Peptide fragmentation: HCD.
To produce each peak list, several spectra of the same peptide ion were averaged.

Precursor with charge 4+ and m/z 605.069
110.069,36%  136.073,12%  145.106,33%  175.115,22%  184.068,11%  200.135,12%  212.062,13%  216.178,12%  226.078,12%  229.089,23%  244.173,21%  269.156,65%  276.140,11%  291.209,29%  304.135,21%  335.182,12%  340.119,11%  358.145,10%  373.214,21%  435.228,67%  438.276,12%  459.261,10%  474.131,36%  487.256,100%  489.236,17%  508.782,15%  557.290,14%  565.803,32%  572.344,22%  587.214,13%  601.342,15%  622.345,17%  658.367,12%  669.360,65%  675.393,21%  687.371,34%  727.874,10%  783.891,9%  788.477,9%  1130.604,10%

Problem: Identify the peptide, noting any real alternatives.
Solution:
1. (+144.10)-VENLSMQNNLNNNINNK(+144.10)R (confidence 0.99)

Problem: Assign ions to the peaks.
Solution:
- y(1), 175.12
- y(4), 675.39
- y(5), 788.48
- y(7)²⁺, 508.78
- y(8), 1130.60
- y(8)²⁺, 565.80
- y(9)²⁺, 622.35
- b(1), 244.17
- b(2), 373.21
- b(3), 487.26
- b(5), 687.37
- y(4)-NH3, 658.37
- y(8)-NH3²⁺, 557.29
- y(11)-NH3²⁺, 727.87
- b(5)-H2O, 669.36
- a(1), 216.18
- a(3), 459.26
- internal NN, 229.09
- tag ion, 145.11

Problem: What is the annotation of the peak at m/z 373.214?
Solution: m/z 373.214 is b(2): the first 2 residues (VE), charge 1+.